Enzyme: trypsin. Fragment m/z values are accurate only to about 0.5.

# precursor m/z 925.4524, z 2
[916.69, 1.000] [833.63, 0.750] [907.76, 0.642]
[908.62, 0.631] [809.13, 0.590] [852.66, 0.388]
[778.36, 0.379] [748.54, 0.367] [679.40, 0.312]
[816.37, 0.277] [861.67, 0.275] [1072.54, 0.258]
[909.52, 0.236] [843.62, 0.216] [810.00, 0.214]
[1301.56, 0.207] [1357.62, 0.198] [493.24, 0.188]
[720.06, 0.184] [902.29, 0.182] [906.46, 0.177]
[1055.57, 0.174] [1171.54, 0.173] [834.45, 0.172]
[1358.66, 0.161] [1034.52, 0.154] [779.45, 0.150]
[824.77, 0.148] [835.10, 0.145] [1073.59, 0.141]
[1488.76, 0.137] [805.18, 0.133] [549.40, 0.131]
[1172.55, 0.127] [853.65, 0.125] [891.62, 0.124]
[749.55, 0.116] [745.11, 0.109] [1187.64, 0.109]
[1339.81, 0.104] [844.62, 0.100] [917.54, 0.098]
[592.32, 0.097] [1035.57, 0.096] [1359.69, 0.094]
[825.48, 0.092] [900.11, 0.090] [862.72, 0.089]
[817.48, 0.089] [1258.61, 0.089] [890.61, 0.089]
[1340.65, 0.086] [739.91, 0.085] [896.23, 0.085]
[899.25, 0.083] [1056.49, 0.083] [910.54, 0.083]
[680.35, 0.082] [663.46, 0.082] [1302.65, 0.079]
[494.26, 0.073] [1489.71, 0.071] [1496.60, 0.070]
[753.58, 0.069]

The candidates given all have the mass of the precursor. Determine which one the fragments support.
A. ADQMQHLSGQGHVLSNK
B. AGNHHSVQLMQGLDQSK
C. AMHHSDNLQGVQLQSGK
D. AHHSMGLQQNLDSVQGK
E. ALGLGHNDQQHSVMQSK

ALGLGHNDQQHSVMQSK, candidate E. Matching the b and y ions to the spectrum gives 2 for A, 6 for B, 7 for C, 3 for D and 23 for E.

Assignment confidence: very strong
Ion assignments:
- y4, 493.24
- y5 +V, 592.32
- y6 +S, 679.40
- y7 +H, 816.37
- y9 +QQ, 1072.54
- y10 +D, 1187.64
- y11 +N, 1301.56
- y12(2+) +H, 720.06
- y13(2+) +G, 748.54
- y15(2+) +GL, 833.63
- b6, 549.40
- b7 +N, 663.46
- b8 +D, 778.36
- b9 +Q, 906.46
- b10 +Q, 1034.52
- b11 +H, 1171.54
- b12 +S, 1258.61
- b13 +V, 1357.62
- b14 +M, 1488.76
- b15(2+) +Q, 809.13
- b16(2+) +S, 852.66
- parent-H2O(2+), 916.69
- y4 M+1, 494.26
- y6 M+1, 680.35
- b8 M+1, 779.45
- y7 M+1, 817.48
- b10 M+1, 1035.57
- y9 M+1, 1073.59
- b11 M+1, 1172.55
- y11 M+1, 1302.65
- b13 M+1, 1358.66
- b14 M+1, 1489.71